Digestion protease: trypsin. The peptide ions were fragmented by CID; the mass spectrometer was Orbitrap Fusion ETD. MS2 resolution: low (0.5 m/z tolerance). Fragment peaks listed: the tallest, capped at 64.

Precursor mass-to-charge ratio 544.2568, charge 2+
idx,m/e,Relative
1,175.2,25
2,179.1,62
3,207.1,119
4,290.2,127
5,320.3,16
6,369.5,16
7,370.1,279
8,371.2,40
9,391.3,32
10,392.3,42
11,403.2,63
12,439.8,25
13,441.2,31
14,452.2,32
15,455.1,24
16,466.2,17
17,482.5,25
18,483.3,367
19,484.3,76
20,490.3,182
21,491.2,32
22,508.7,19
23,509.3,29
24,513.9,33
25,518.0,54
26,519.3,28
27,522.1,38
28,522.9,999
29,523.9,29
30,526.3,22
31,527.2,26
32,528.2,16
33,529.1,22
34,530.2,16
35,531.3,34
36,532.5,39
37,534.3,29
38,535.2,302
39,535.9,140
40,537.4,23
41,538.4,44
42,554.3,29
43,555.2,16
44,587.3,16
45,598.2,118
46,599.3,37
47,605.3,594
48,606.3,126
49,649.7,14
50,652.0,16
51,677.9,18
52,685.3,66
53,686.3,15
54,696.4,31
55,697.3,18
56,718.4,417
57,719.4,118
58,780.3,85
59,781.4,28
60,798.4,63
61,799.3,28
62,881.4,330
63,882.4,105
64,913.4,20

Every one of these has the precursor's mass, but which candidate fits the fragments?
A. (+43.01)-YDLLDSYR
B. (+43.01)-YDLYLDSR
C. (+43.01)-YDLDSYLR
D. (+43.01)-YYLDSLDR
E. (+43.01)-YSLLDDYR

(+43.01)-YYLDSLDR, choice D.

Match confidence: 0.90
Marked peaks: 175.2 (y1), 179.1 (a1), 207.1 (b1), 290.2 (y2), 370.1 (b2), 371.2 (b2 M+1), 403.2 (y3), 441.2 (y7 2+), 483.3 (b3), 484.3 (b3 M+1), 490.3 (y4), 491.2 (y4 M+1), 535.2 (precursor-H2O 2+), 598.2 (b4), 599.3 (b4 M+1), 605.3 (y5), 606.3 (y5 M+1), 685.3 (b5), 686.3 (b5 M+1), 718.4 (y6), 719.4 (y6 M+1), 780.3 (b6-H2O), 781.4 (b6-H2O M+1), 798.4 (b6), 799.3 (b6 M+1), 881.4 (y7), 882.4 (y7 M+1), 913.4 (b7)